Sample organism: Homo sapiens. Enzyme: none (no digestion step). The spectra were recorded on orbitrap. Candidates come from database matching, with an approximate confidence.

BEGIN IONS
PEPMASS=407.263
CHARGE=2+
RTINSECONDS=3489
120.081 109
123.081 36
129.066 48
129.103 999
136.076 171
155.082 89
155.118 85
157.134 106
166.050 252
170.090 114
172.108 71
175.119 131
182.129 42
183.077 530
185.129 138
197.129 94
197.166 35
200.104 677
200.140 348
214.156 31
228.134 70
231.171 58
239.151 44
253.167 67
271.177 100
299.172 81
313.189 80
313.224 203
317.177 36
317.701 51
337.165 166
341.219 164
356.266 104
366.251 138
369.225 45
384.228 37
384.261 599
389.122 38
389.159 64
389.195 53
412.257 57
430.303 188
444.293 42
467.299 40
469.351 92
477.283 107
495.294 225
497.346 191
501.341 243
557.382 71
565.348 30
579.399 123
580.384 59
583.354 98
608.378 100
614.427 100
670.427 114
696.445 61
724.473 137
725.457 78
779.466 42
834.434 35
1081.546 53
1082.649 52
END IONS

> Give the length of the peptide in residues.
Its length is 8 residues.

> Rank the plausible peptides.
1. AQIAKALV | 98%

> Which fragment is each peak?
172.108 a2
183.077 b2-NH3
200.104 b2
231.171 y2
271.177 internal AKA
313.189 b3
313.224 internal IAK
384.228 b4
384.261 internal IAKA
430.303 y4
495.294 b5-NH3
501.341 y5
565.348 b6-H2O
583.354 b6
614.427 y6
696.445 b7
725.457 y7-NH3

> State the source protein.
Prolyl endopeptidase FAP (FAP, Q12884), residues 711 to 718.